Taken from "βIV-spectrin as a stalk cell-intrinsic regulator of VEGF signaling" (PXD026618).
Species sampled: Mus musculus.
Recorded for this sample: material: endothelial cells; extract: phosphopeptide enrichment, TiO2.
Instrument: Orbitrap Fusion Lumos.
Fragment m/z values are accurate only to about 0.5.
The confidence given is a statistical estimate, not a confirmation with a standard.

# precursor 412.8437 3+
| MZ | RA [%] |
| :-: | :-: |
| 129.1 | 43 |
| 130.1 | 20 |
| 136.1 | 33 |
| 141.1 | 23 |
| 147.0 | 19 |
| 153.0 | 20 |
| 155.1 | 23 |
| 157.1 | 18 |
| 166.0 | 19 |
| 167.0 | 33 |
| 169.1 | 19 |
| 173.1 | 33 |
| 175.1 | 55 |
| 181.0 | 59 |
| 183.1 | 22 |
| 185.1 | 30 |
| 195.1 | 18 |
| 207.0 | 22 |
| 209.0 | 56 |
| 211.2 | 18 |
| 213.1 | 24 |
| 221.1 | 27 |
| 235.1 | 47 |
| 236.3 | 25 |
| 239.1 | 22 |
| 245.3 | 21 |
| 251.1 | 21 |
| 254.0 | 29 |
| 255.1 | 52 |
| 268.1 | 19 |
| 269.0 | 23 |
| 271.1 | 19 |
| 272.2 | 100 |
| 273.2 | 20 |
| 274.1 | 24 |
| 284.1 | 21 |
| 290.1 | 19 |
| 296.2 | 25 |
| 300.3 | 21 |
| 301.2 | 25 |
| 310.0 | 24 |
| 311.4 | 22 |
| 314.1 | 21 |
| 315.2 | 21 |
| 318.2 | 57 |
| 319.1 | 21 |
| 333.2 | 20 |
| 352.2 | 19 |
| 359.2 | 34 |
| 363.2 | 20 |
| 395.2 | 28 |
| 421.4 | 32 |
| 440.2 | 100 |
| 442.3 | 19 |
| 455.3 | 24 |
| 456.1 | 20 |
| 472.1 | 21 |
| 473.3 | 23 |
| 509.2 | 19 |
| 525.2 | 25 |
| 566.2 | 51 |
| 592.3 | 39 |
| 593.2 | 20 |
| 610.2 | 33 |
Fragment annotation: 175.1 = y1 | 272.2 = y2 | 440.2 = y4
Match: IT(ph)PHTS(ph)PAPR [0.85]; alternatively IT(ph)PHT(ph)SPAPR [0.15]
The fragments leave the site open.
Modified residues: phosphorylation on T2 and phosphorylation on S6
Formula: C47H79N15O20P2
Theoretical neutral mass: 1235.5101 Da
Mass error: -0.7 ppm
Explained intensity: 14%
Backbone bonds with an ion: 3 of 9
Protein: PAN2-PAN3 deadenylation complex subunit Pan3 (Pan3, Q640Q5)
Order taken from the database: I1-S6, P7-A8